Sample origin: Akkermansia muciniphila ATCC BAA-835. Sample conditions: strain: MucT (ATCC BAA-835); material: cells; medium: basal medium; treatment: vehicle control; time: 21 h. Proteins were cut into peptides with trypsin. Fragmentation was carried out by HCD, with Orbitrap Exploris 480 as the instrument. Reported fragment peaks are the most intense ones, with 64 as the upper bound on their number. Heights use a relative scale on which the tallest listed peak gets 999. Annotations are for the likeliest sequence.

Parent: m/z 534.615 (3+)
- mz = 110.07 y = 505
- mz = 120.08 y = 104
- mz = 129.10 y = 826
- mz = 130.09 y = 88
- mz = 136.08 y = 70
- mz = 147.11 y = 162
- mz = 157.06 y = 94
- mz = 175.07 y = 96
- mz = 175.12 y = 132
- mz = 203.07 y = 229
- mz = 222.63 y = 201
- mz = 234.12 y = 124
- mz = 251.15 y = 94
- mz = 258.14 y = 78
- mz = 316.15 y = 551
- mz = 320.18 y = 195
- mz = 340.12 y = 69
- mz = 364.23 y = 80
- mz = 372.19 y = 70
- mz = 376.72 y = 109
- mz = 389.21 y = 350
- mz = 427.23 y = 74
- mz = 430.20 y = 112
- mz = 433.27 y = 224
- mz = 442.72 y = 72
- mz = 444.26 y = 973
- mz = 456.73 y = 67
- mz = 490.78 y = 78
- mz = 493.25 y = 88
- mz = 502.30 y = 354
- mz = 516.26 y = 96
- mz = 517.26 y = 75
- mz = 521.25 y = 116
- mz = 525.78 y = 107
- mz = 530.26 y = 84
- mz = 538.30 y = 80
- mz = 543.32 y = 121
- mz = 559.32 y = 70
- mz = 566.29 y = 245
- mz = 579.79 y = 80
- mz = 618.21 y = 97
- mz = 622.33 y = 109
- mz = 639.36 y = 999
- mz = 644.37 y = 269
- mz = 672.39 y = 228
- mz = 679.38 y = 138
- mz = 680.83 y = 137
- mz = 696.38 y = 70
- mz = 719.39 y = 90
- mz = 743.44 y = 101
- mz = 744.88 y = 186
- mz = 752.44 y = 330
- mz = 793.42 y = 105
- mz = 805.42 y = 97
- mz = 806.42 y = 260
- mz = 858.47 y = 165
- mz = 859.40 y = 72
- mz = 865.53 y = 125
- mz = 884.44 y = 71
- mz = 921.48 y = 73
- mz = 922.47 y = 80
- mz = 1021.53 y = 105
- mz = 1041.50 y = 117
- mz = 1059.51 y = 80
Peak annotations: 175.12 [y1] | 444.26 [y4] | 222.63 [y4++] | 543.32 [y5] | 644.37 [y6] | 743.44 [y7] | 858.47 [y8] | 1021.53 [y9] | 680.83 [y12++] | 744.88 [y13++] | 430.20 [b7++] | 1059.51 [b9] | 530.26 [b9++] | 579.79 [b10++] | 427.23 [y4-NH3] | 1041.50 [b9-H2O] | 521.25 [b9-H2O++] | 316.15 [int(DVT)] | 340.12 [int(SDH)] | 110.07 [H immonium] | 136.08 [Y immonium]
Proposed sequence: IKSDHYDVTVPTAR, 99%
Theoretical neutral mass: 1600.8209 Da | Backbone bonds with an ion: 9 of 13 | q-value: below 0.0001 | Taxon: Akkermansia muciniphila | Order not fixed by the main ion series: S3-H5, P11-A13